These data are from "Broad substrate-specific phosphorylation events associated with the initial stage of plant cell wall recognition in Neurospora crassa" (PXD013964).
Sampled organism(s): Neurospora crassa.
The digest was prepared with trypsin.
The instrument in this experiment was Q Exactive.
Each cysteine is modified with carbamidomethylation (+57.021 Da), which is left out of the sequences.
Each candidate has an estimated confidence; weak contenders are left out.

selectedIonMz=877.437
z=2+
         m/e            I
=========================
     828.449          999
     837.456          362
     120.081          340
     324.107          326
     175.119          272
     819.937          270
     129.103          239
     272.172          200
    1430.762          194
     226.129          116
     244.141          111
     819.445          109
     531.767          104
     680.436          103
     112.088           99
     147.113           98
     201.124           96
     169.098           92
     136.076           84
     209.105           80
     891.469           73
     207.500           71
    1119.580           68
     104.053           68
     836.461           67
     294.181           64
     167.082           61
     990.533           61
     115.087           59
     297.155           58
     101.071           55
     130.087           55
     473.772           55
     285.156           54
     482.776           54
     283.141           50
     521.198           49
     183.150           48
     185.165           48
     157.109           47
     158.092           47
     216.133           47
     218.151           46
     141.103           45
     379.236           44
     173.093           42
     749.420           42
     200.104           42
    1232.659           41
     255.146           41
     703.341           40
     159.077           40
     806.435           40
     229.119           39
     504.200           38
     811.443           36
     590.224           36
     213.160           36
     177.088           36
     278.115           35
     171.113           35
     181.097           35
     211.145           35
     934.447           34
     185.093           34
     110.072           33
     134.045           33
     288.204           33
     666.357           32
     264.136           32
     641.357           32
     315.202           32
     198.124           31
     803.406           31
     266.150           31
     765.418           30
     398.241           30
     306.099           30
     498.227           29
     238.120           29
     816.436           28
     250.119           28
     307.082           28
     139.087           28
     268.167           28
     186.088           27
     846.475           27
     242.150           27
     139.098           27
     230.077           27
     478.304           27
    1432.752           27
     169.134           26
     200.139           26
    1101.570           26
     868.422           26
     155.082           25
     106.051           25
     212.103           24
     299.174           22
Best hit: RS[+79.9663]PTLEVAPANYSLR
Posterior probability: 0.99
Mods: phosphorylation on S2 | Monoisotopic mass: 1752.8560 Da | Matched intensity: 39% | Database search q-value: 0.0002 | Protein match: non-specific serine/threonine protein kinase (stk-34, Q7S622)
Fragment matches:
  112.088 immonium R-NH3
  136.076 immonium Y
  157.109 y1-H2O
  158.092 y1-NH3
  175.119 y1
  226.129 b2-H3PO4
  268.167 int VAP
  283.141 int PAN
  288.204 y2
  306.099 b2-H2O
  307.082 b2-NH3
  324.107 b2
  504.200 b4-H2O
  666.357 b6-H3PO4
  765.418 b7-H3PO4
  803.406 y7-NH3
  828.449 prec-H3PO4++
  836.461 b8-H3PO4
  868.422 prec-H2O++
  891.469 y8
  934.447 b8
  990.533 y9
  1101.570 y10-H2O
  1119.580 y10
  1232.659 y11
  1430.762 y13